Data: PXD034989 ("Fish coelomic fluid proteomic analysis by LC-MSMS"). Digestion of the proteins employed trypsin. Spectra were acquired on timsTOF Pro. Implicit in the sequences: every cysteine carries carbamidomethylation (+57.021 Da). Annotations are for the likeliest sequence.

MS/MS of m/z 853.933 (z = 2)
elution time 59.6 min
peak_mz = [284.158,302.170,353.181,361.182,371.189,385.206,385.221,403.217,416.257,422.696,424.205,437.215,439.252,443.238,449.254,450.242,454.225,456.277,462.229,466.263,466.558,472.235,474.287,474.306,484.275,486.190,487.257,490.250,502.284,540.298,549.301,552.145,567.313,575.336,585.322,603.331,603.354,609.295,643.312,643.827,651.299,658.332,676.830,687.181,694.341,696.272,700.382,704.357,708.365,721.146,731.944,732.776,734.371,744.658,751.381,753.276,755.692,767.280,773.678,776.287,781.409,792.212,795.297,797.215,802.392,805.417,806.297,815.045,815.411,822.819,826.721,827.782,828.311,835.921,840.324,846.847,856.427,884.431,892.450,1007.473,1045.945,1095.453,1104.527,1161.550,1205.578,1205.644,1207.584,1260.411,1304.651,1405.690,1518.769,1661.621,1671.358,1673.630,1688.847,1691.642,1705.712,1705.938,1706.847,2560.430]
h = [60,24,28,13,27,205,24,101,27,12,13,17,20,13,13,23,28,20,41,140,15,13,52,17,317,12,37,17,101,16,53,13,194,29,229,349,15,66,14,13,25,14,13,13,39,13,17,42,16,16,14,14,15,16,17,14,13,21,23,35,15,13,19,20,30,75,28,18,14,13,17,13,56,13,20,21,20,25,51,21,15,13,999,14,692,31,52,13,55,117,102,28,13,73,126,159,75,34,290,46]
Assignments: 361.18 -> y3 +GER; 462.23 -> y4 +T; 609.30 -> y5 +F; 708.37 -> y6 +V; 805.42 -> y7 +P; 892.45 -> y8 +S; 1007.47 -> y9 +D; 1104.53 -> y10 +P; 1205.58 -> y11 +T; 1304.65 -> y12 +V; 1405.69 -> y13 +T; 1518.77 -> y14 +L; 302.17 -> b3 +STL; 403.22 -> b4 +T; 502.28 -> b5 +V; 603.33 -> b6 +T; 700.38 -> b7 +P; 815.41 -> b8 +D; 694.34 -> y13-H2O^2+; 751.38 -> y14-NH3^2+; 284.16 -> b3-H2O; 385.21 -> b4-H2O; 484.28 -> b5-H2O; 585.32 -> b6-H2O; 884.43 -> b9-H2O; 474.29 -> a5; 575.34 -> a6; 1706.85 -> p
Assignment: STLTVTPDSPVFTGER
ID confidence: confident
Formula: C74H119N19O27